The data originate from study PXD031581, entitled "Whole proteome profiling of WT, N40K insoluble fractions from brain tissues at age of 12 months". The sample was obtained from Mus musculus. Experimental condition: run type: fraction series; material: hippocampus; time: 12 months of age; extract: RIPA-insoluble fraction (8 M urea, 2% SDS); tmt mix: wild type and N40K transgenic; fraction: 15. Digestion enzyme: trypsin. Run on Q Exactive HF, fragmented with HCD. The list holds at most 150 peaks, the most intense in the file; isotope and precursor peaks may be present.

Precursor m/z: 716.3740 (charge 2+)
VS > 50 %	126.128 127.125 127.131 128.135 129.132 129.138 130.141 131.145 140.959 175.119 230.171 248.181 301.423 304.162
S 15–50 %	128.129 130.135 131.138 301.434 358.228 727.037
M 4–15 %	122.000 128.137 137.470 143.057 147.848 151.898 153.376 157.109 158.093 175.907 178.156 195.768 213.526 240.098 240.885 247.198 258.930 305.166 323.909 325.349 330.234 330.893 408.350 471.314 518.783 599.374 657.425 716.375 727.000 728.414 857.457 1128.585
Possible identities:
* [TMT6plex]-QIQEERDER [very strong, 99%]
Modified residues: a TMT 6/10/11-plex tag on the N-terminus; Monoisotopic mass: 1430.7317 Da; Mass error: +1.2 ppm; Matched intensity: 71%; Source protein: U2 snRNP-associated SURP motif-containing protein (U2surp, Q6NV83); Residues: 213-221; Taxon: Mus musculus; Order not shown by the fragments: R6-D7
Peak assignments:
- tag reporter, 130.141
- y2+, 304.162
- intact tag, 230.171
- tag reporter, 126.128
- y1+, 175.119
- tag reporter, 131.145
- tag reporter, 129.132
- tag reporter, 128.135
- tag reporter, 127.125
- tag reporter, 127.131
- tag reporter, 129.138
- b1+, 358.228
- tag reporter, 128.129
- tag reporter, 131.138
- tag reporter, 130.135
- b3+, 599.374
- y1-NH3+, 158.093
- a1+, 330.234
- b4+, 728.414
- b2+, 471.314
- b7+, 1128.585
- y1-H2O+, 157.109
- y2+ 13C, 305.166
- parent++, 716.375
- b5+, 857.457
- tag reporter, 128.137